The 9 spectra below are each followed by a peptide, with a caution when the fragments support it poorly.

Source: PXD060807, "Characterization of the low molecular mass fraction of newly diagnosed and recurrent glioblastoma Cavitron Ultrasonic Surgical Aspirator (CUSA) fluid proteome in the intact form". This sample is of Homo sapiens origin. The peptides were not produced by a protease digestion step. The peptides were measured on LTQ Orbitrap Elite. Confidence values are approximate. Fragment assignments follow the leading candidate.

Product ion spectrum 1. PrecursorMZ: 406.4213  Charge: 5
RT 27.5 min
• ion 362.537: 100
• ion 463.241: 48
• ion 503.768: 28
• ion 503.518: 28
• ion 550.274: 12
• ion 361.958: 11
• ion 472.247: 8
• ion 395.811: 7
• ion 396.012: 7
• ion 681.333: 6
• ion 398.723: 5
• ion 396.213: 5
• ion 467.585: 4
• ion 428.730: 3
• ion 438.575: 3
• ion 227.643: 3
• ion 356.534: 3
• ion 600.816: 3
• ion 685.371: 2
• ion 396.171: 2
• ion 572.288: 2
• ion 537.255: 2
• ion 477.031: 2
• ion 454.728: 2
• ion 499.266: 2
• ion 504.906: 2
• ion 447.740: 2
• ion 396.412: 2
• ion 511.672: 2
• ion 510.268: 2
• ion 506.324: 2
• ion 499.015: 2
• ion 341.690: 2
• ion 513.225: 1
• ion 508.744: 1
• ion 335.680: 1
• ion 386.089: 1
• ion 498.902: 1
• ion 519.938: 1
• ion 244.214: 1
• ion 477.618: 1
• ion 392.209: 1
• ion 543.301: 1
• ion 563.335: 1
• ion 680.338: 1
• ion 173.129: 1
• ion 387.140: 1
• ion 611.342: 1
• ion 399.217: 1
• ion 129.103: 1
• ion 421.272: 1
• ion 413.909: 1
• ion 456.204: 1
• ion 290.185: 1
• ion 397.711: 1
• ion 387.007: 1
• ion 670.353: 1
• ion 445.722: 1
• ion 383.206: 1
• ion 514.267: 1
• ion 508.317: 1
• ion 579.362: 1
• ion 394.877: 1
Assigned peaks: y4 2+ 227.643, y6 +SE 670.353, y6 2+ 335.680, y8 2+ +SV 428.730, y10 2+ +TK 543.301, y10 3+ 362.537, y11 2+ +D 600.816, y12 3+ +L 438.575, y13 3+ +S 467.585, b8 2+ 472.247, y1-H2O 129.103, b4-NH3 510.268, b8-H2O 2+ 463.241
Best candidate: QIRETSLDTKSVSEGHLK
Confidence in the match: 90%

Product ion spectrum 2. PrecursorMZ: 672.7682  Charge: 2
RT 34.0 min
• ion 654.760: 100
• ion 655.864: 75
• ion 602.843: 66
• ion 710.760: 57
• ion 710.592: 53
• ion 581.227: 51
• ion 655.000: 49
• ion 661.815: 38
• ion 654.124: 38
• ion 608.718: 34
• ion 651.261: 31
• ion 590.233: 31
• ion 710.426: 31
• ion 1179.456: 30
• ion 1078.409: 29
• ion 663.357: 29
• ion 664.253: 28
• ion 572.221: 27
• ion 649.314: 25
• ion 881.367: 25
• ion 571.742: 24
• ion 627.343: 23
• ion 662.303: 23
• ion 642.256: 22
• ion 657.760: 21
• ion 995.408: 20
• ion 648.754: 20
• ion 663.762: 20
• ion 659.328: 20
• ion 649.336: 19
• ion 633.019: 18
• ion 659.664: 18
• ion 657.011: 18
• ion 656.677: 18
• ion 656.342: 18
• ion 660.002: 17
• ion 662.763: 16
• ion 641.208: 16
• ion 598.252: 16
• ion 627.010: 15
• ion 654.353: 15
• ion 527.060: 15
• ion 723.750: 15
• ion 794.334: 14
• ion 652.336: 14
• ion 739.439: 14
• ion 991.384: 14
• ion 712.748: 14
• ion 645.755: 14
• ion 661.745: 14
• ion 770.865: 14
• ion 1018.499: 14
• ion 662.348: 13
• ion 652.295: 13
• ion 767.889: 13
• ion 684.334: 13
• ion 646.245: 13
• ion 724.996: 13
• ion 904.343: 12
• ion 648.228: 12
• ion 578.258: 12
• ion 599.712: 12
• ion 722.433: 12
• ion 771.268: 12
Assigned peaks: y5 578.258, y7 +DT 794.334, y8 +S 881.367, y9 +N 995.408, y10 2+ +F 571.742, b8 904.343, b9 +S 991.384, b10 +S 1078.409, b11 +T 1179.456, b11 2+ 590.233, b6-H2O 648.228, b11-H2O 2+ 581.227, p-H2O 2+ 663.762, p-NH3 2+ 664.253
Best candidate: SDFNSDTHSSTF
Confidence in the match: 90%

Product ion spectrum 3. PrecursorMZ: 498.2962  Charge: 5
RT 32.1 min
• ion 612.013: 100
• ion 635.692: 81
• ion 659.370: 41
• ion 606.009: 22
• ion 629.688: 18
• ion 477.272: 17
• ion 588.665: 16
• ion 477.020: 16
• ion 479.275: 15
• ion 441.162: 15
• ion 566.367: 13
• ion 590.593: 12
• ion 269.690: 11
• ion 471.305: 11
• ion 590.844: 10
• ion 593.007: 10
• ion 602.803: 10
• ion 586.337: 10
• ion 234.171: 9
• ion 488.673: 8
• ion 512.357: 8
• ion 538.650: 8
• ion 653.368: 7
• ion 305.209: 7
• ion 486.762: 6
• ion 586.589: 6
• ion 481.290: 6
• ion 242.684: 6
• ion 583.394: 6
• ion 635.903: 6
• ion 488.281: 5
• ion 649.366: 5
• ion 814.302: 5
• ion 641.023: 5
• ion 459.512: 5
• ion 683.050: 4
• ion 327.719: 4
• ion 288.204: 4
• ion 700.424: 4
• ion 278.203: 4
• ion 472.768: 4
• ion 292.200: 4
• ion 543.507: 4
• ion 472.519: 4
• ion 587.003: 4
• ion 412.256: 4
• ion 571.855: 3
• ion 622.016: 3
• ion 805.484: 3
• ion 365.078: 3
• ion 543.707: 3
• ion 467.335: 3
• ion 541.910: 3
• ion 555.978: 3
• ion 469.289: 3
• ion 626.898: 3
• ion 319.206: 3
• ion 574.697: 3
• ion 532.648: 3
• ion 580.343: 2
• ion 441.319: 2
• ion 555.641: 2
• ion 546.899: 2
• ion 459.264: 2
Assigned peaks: y10 2+ 571.855, y11 2+ +K 635.903, y12 2+ +E 700.424, y14 3+ +DV 538.650, y15 3+ +Y 593.007, y16 3+ +G 612.013, y17 3+ +A 635.692, y18 3+ +A 659.370, y19 3+ +A 683.050, b4 441.319, b5 +A 512.357, b6 +A 583.394, b6 2+ 292.200, b7 2+ +A 327.719, y11-H2O 2+ 626.898, b6-NH3 566.367, b7-NH3 2+ 319.206, b10-NH3 2+ 486.762
Best candidate: KKALAAAGYDVEKNNSRIKLGLK
Confidence in the match: 45%
Next best: KKALAAAGYDVEKNNSRIKLGIK 45%

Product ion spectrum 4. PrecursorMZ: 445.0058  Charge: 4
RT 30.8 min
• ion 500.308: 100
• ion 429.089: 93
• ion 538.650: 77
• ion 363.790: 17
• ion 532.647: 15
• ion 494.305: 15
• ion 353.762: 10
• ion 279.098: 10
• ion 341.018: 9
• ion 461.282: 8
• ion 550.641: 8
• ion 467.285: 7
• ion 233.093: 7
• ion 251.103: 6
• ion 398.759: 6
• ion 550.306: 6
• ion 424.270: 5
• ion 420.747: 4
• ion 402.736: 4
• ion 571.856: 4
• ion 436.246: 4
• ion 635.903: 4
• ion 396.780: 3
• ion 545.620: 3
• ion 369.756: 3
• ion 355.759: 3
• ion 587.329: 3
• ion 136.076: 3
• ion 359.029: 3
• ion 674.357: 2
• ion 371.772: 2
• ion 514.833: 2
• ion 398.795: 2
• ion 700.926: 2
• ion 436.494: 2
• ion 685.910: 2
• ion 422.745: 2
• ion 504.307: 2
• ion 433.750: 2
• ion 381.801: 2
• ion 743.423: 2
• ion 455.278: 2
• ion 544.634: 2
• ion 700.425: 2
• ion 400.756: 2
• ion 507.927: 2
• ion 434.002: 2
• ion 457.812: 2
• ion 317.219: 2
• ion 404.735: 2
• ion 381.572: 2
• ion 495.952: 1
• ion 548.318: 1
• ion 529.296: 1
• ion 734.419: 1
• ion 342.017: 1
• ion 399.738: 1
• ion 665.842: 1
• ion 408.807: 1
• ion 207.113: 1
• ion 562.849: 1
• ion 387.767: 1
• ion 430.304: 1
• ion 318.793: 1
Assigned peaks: y3 +GLK 317.219, y4 +L 430.304, y8 2+ 457.812, y9 2+ +N 514.833, y10 2+ +N 571.856, y10 3+ 381.572, y11 2+ +K 635.903, y11 3+ 424.270, y12 2+ +E 700.425, y12 3+ 467.285, y13 3+ +V 500.308, y14 3+ +D 538.650, b2 +YD 279.098, b11 2+ 674.357, y10-H2O 2+ 562.849, b11-NH3 2+ 665.842, a2 251.103, imm(Y) 136.076, y12 2+ isotope 700.926
Best candidate: YDVEKNNSRIKLGLK
Confidence in the match: 50%
Next best: YDVEKNNSRIKLGIK 50%

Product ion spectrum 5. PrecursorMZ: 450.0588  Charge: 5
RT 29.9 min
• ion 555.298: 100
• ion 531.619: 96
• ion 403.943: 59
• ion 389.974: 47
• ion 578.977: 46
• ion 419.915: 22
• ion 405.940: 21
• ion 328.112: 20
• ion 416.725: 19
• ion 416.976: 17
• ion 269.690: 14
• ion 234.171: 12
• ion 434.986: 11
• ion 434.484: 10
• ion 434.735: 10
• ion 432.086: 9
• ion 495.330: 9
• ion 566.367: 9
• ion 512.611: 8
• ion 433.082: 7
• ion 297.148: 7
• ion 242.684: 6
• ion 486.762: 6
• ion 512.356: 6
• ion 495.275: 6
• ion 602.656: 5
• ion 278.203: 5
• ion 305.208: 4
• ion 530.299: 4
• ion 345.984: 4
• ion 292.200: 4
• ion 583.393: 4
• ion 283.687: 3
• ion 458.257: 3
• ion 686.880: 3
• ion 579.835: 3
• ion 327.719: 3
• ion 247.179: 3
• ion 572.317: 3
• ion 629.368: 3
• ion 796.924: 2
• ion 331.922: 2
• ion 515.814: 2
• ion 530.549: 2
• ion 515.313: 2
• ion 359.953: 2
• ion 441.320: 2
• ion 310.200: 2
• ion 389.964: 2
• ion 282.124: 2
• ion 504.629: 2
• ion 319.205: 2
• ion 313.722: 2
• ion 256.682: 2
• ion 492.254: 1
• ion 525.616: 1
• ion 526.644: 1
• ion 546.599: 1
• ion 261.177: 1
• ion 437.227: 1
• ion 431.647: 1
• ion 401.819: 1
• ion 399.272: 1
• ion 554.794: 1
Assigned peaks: y9 2+ 515.313, y10 2+ +E 579.835, y11 2+ +V 629.368, y11 3+ 419.915, y12 2+ +D 686.880, y12 3+ 458.257, y13 3+ +Y 512.611, y14 2+ +G 796.924, y14 3+ 531.619, y15 3+ +A 555.298, y16 3+ +A 578.977, y17 3+ +A 602.656, b4 441.320, b5 +A 512.356, b5 2+ 256.682, b6 +A 583.393, b6 2+ 292.200, b7 2+ +A 327.719, b10 2+ +GYD 495.275, b5-NH3 495.330, b6-NH3 566.367, b6-NH3 2+ 283.687, b7-NH3 2+ 319.205, b10-NH3 2+ 486.762, y9 2+ isotope 515.814
Best candidate: KKALAAAGYDVEKNNSRIKLG
Confidence in the match: 90%

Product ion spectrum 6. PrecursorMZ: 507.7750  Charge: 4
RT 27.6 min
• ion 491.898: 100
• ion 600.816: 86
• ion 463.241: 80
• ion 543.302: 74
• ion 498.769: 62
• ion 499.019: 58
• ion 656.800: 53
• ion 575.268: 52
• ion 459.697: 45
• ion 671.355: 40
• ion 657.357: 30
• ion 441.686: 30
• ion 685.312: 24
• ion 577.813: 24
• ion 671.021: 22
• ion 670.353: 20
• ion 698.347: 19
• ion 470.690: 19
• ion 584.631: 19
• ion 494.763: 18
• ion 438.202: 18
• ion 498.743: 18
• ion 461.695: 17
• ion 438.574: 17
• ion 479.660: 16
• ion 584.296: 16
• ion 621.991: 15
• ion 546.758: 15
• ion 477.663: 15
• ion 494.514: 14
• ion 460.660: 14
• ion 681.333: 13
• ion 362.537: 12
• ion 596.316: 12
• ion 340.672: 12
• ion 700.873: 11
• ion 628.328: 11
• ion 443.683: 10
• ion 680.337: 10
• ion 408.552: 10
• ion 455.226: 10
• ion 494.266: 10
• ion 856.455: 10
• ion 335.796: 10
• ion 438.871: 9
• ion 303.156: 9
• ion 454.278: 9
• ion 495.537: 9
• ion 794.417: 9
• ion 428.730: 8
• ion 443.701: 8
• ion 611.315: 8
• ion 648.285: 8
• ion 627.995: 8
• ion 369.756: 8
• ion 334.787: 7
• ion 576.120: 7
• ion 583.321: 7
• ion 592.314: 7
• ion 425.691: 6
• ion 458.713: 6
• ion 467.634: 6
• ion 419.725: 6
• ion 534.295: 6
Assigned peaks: y4 454.278, y5 +E 583.321, y6 +S 670.353, y8 +SV 856.455, y8 2+ 428.730, y10 2+ +TK 543.302, y10 3+ 362.537, y11 2+ +D 600.816, y12 2+ +L 657.357, y12 3+ 438.574, y13 2+ +S 700.873, y16 3+ +RET 596.316, b17 3+ 627.995, y8-H2O 2+ 419.725, y10-H2O 2+ 534.295, b5-NH3 611.315, b6-NH3 698.347, b8-H2O 2+ 463.241, b10-H2O 2+ 577.813, b12-NH3 2+ 671.355, b17 3+ isotope 628.328
Best candidate: QIRETSLDTKSVSEGHLK
Confidence in the match: 99%

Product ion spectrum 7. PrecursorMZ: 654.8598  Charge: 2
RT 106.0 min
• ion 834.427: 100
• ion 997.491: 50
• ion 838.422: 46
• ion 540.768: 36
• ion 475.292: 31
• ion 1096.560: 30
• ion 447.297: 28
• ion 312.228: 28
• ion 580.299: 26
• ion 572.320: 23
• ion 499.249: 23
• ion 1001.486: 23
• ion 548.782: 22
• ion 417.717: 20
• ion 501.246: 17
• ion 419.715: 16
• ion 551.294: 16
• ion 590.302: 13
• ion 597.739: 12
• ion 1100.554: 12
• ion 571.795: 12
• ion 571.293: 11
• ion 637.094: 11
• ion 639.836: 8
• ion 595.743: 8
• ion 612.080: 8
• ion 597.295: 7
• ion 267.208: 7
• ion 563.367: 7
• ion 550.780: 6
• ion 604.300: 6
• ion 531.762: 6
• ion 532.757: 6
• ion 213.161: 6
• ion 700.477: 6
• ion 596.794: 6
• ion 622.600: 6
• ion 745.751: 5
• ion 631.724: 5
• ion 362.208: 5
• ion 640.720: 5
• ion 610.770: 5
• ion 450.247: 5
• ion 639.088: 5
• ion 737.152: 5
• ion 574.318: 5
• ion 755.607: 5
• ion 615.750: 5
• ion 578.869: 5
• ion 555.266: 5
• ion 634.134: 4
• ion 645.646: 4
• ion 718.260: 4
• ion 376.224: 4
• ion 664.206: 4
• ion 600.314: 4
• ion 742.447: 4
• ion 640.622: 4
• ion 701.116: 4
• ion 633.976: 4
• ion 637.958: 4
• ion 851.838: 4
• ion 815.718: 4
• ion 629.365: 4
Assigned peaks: y3 +QRF 450.247, y4 +T 551.294, y6 +PW 834.427, y6 2+ 417.717, y7 +Y 997.491, y7 2+ 499.249, y8 +V 1096.560, y8 2+ 548.782, b2 +LV 213.161, b3 +V 312.228, b4 +Y 475.292, b9 2+ 572.320, a4 447.297, internal-VVY 362.208
Best candidate: LVVYPWTQRF
Confidence in the match: 90%

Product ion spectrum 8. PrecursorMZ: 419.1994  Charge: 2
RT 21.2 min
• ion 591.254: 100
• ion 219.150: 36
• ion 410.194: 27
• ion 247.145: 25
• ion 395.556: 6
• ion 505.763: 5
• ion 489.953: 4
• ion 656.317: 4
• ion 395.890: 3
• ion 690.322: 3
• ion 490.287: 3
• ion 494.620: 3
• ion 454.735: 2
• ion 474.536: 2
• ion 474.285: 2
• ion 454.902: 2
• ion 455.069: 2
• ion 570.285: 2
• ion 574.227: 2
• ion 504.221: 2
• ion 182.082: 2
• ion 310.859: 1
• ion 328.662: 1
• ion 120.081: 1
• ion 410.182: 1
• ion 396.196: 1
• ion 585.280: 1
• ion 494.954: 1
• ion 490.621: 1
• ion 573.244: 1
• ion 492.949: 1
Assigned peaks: none
Best candidate: no reliable match

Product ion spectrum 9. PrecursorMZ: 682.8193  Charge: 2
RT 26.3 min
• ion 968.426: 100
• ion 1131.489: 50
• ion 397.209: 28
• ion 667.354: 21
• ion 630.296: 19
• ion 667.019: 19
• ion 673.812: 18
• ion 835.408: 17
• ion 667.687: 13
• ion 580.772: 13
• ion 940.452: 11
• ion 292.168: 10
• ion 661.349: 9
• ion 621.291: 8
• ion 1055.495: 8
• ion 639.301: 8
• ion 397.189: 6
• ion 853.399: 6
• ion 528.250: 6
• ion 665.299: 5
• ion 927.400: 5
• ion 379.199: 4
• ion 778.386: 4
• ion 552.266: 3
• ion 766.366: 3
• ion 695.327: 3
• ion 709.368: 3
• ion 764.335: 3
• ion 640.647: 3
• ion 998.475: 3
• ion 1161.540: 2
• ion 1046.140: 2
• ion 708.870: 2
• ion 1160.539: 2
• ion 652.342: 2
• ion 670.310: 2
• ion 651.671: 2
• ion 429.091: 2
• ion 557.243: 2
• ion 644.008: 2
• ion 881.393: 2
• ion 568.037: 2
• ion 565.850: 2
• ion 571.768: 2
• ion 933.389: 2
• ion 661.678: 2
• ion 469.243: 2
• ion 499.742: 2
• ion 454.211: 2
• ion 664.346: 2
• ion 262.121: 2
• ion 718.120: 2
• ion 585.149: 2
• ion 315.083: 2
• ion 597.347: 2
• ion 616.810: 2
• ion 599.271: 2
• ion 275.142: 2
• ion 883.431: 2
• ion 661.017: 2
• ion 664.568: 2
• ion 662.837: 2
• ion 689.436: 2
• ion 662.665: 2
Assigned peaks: y3 +YKS 397.209, y5 +SD 599.271, y6 +A 670.310, y8 +GR 883.431, y9 +G 940.452, y10 2+ +Y 552.266, y11 +G 1160.539, y11 2+ 580.772, b3 +GFG 262.121, b7 695.327, b8 +A 766.366, b9 +S 853.399, b10 +D 968.426, b11 +Y 1131.489, b12 2+ +K 630.296, y3-H2O 379.199, y11-H2O 2+ 571.768, b11-H2O 2+ 557.243, b12-H2O 2+ 621.291, p-H2O 2+ 673.812, internal-YK 292.168, y11 isotope 1161.540
Best candidate: GFGYGGRASDYKS
Confidence in the match: 99%